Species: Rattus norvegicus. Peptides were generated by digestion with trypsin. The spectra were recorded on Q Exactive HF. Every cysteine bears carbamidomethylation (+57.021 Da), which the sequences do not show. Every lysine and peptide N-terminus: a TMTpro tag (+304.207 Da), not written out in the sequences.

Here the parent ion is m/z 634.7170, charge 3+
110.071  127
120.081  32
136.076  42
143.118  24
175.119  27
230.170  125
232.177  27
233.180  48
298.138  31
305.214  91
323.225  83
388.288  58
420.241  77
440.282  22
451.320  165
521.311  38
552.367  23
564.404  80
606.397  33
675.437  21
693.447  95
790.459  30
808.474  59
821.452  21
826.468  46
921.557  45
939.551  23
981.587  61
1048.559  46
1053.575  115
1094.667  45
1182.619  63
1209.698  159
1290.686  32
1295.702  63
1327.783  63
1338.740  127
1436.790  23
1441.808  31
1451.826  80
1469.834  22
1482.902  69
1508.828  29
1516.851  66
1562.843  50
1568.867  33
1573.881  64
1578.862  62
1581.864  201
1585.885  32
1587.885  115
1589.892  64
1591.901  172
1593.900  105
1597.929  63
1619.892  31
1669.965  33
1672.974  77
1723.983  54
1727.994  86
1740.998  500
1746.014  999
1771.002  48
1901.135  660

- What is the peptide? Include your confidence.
  DKELDELK, high

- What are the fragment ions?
  - 305.214: cleaved tag
- 420.241: b1
- 451.320: y1
- 564.404: y2
- 675.437: y3-H2O
- 693.447: y3
- 790.459: y4-H2O
- 808.474: y4
- 921.557: y5
- 981.587: b3
- 1094.667: b4
- 1209.698: b5
- 1338.740: b6
- 1451.826: b7
- 1482.902: y7

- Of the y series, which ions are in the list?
  y1, y2, y3, y4, y5 and y7.

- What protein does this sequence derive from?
  Protein chibby homolog 1 (Cby1, Q8K4I6), residues 113 to 120 (other genes whose proteins hold it: 2).

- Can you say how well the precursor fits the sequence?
  Theoretical m/z 634.7170; mass error 0.0 ppm.